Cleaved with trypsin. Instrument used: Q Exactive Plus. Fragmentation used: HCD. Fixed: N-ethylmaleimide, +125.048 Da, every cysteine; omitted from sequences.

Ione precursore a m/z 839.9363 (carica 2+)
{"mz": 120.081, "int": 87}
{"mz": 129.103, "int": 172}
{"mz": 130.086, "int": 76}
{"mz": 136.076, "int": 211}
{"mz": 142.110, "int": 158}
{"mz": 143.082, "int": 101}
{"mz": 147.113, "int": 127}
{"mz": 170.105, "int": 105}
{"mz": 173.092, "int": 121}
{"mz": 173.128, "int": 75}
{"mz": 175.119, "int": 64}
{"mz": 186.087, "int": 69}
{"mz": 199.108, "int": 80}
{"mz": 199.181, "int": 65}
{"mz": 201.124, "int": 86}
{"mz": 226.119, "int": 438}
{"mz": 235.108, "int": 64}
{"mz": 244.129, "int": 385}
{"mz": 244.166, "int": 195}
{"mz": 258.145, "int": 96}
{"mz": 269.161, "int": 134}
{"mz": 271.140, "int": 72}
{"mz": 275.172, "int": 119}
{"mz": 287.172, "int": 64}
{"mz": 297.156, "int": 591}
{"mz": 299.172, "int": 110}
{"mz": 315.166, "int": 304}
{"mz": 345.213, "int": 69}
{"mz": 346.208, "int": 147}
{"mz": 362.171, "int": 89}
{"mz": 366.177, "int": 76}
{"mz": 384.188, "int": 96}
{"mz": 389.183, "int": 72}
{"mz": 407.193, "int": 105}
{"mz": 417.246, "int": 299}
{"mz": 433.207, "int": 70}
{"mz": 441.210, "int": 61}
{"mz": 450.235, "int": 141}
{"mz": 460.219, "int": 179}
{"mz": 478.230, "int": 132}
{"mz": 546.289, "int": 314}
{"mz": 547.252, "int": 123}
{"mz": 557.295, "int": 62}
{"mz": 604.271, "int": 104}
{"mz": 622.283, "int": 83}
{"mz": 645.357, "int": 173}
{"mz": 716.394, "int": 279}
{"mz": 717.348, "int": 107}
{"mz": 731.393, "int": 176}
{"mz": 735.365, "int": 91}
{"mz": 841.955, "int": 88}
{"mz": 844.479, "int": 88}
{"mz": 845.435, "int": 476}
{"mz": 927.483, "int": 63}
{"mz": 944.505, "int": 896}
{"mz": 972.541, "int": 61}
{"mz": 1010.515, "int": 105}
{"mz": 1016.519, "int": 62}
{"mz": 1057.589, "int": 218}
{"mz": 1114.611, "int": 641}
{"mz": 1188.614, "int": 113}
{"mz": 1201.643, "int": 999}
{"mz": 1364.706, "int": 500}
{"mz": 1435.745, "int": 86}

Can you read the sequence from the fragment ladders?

Precursor m/z = 839.9363, charge = 2+, neutral mass = 1677.858 Da.

y fragments, read from the C-terminus, starting with one water and one proton (19.018):
y1 147.113: +128.095 = K
y2 275.172: +128.059 = Q
y3 346.208: +71.036 = A
y4 417.246: +71.038 = A
y5 546.289: +129.043 = E
y6 645.357: +99.068 = V
y7 716.394: +71.037 = A
y8 845.435: +129.041 = E
y9 944.505: +99.070 = V
y10 1057.589: +113.084 = L/I
y11 1114.611: +57.022 = G
y12 1201.643: +87.032 = S
y13 1364.706: +163.063 = Y
y14 1435.745: +71.039 = A
MH+ - last y ion: 243.12 = possibly D + K, or G + W, or R + S (order not shown)

b ions in order from the N-terminus, measured from a proton (1.007):
b2 143.082: +142.075 = possibly A + A
b3 244.129: +101.047 = T
b4 315.166: +71.037 = A
b5 478.230: +163.064 = Y
b7 622.283: +144.053 = possibly G + S (order not shown)
b8 735.365: +113.082 = L/I

The steps fix {142.075}TAYSGLVEAVEAAQK, where a mass stands for residues that they leave open. Mass does not tell L from I, so L stands for either.

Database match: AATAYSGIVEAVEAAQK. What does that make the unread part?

AA weighs 142.074, for the gap of 142.075.
The whole peptide comes to 1677.857 Da, against 1677.858 measured.

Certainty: 0.99
Identified fragments: y1-H2O 129.103, y1-NH3 130.086, Y immonium 136.076, b2 143.082, y1 147.113, int AT 173.092, b3-H2O 226.119, int AY 235.108, b3 244.129, y2-NH3 258.145, int AAQ 271.140, y2 275.172, a4 287.172, b4-H2O 297.156, b4 315.166, y3 346.208, int ATAY 407.193, y4 417.246, a5 450.235, b5-H2O 460.219, b5 478.230, y5 546.289, b6-H2O 547.252, b7-H2O 604.271, b7 622.283, y6 645.357, y7 716.394, b8 735.365, y8 845.435, y9-NH3 927.483, y9 944.505, y10 1057.589, y11 1114.611, y12 1201.643, y13 1364.706, y14 1435.745